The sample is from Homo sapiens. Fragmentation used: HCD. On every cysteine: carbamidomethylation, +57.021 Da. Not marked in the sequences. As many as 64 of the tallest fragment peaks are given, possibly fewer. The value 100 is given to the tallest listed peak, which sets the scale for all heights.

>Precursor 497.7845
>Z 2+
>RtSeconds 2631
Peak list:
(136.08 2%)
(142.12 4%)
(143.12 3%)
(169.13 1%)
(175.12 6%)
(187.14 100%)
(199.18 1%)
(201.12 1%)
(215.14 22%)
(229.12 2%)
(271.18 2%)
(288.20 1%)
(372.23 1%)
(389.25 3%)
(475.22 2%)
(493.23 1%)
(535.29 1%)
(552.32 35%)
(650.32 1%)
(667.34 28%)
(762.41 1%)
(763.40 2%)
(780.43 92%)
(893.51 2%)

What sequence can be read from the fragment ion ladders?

Precursor neutral mass is 993.554 Da (m/z 497.7845, charge state 2+).

The y-ion series, read from the C-terminus, with a start of 19.018 (water plus a proton):
y1 175.12: +156.10 = R
y2 288.20: +113.08 = L/I
y3 389.25: +101.05 = T
y4 552.32: +163.07 = Y
y5 667.34: +115.02 = D
y6 780.43: +113.09 = L/I
y7 893.51: +113.08 = L/I
The gap from the last y ion to the whole peptide (MH+) is 101.05, which corresponds to T

TILDYTLR, calculated mass 993.549 Da, is the peptide that was matched. The mass differences alone cannot distinguish L from I.

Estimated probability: 0.99
Marked peaks:
| m/z | ion |
|---|---|
| 187.14 | a2 |
| 780.43 | y6 |
| 552.32 | y4 |
| 667.34 | y5 |
| 215.14 | b2 |
| 175.12 | y1 |
| 389.25 | y3 |
| 763.40 | y6-17 |
| 136.08 | imm. Y |
| 229.12 | int LD |
| 271.18 | y2-17 |
| 893.51 | y7 |
| 762.41 | y6-18 |
| 288.20 | y2 |
| 201.12 | int LD-28 |
| 535.29 | y4-17 |
| 372.23 | y3-17 |
| 650.32 | y5-17 |
| 493.23 | int LDYT |